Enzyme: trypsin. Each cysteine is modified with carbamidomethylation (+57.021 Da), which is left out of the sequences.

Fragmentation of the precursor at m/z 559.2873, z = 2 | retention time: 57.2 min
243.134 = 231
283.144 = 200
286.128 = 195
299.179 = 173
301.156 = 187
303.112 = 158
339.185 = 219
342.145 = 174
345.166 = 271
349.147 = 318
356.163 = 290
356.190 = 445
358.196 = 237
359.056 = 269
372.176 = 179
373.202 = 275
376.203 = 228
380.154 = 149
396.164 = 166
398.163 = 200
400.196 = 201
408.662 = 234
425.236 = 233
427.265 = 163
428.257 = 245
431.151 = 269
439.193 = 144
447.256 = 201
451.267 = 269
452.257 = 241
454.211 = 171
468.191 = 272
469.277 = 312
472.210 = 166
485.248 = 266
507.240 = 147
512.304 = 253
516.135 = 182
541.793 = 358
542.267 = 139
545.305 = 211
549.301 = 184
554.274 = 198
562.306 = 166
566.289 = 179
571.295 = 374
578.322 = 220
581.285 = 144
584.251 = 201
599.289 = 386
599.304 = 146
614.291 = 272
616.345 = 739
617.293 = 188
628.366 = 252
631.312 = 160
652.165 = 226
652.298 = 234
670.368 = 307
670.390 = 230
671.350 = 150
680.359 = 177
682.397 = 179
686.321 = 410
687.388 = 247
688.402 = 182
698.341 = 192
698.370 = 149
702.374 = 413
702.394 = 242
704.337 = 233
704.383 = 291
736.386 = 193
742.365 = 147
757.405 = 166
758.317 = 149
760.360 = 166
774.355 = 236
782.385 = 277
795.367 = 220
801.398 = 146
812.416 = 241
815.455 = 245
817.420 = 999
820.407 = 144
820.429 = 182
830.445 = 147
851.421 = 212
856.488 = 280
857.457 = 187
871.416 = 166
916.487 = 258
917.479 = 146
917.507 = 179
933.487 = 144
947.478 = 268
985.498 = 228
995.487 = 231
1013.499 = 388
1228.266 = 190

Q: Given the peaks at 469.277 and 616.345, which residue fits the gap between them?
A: The interval measures 147.068 and matches phenylalanine (F), residue mass 147.068.

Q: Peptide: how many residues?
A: 10 amino acid residues.

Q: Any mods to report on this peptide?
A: No, none.

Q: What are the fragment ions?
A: 356.190 is y3+ +HSL | 469.277 is y4+ +L | 616.345 is y5+ +F | 817.420 is y7+ +SN | 916.487 is y8+ +V | 451.267 is y4-H2O+

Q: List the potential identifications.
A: NSVSNFLHSL (prob. 99%)

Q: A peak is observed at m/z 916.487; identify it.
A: Assignment for m/z 916.487: y8+, i.e. the last 8 residues (VSNFLHSL), charge 1+.

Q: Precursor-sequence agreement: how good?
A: With a calculated m/z of 559.2855, the error comes to +3.3 ppm.